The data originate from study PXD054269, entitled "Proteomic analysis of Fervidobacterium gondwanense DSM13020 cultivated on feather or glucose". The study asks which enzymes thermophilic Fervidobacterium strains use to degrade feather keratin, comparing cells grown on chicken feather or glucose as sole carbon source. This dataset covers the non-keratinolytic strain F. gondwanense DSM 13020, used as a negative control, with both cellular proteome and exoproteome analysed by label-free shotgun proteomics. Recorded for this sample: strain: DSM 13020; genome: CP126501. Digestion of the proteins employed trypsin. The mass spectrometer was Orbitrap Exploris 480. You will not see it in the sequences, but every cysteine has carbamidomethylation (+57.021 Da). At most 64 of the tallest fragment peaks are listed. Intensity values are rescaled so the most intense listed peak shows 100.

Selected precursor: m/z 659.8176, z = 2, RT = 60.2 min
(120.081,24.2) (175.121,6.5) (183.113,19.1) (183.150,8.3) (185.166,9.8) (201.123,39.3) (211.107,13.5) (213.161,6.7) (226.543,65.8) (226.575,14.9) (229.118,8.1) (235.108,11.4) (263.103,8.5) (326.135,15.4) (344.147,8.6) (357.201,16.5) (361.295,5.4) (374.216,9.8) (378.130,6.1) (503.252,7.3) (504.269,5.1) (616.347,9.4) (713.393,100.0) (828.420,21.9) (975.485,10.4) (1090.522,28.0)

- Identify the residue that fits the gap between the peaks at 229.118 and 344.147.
  It works out to 115.029, which fits aspartate (D) (residue mass 115.027).

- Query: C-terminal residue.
  It is arginine (R).

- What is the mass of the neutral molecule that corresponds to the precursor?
  Taking the proton mass 1.00728 off the m/z and then multiplying by 2 gives 1317.621 Da.

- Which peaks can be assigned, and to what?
  120.081 imm. F
175.121 y1
201.123 a2
211.107 b2-H2O
229.118 b2
235.108 int. DF-CO
263.103 int. DF
326.135 b3-H2O
344.147 b3
357.201 y6++
374.216 y3
378.130 int. DFD
503.252 y4
616.347 y5
713.393 y6
828.420 y7
975.485 y8
1090.522 y9

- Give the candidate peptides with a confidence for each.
  EVDFDPIEAQR (confidence 99%)